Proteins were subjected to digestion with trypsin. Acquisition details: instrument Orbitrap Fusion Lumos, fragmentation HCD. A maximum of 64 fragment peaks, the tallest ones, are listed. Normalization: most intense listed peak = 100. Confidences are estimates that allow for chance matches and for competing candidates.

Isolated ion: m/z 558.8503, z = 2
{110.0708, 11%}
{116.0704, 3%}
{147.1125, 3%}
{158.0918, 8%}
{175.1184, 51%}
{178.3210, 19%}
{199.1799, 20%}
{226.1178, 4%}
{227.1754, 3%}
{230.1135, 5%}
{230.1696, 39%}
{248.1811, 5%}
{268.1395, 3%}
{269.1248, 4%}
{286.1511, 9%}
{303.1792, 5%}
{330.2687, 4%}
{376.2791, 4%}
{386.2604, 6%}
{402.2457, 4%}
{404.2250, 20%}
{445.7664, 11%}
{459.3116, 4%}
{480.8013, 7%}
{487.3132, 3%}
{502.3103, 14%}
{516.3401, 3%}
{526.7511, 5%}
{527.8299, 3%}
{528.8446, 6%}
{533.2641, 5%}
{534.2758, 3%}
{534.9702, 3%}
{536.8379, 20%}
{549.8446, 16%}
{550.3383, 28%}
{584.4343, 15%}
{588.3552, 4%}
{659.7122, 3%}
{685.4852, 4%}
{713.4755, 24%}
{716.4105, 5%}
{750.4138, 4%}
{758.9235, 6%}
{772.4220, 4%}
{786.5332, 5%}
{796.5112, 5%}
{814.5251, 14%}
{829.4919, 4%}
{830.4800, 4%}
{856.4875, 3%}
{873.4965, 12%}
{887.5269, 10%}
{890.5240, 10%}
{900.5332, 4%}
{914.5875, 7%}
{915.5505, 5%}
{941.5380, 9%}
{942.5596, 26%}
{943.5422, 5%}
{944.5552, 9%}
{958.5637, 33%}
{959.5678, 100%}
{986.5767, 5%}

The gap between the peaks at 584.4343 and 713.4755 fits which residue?
Here the gap is 129.0412, a match for glutamate (E) with its residue mass of 129.0426.

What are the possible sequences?
IIK(+229.16)ETQR (0.99)

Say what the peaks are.
158.0918 is y1-NH3 | 175.1184 is y1 | 199.1799 is a2 | 227.1754 is b2 | 230.1696 is cleaved tag | 286.1511 is y2-NH3 | 303.1792 is y2 | 404.2250 is y3 | 445.7664 is y5^2 | 502.3103 is y6^2 | 533.2641 is y4 | 549.8446 is parent-H2O^2 | 550.3383 is parent-NH3^2 | 584.4343 is b3 | 588.3552 is int. K(+229.16)ET | 685.4852 is a4 | 713.4755 is b4 | 716.4105 is int. K(+229.16)ETQ | 786.5332 is a5 | 796.5112 is b5-H2O | 814.5251 is b5 | 873.4965 is y5-NH3 | 890.5240 is y5 | 986.5767 is y6-NH3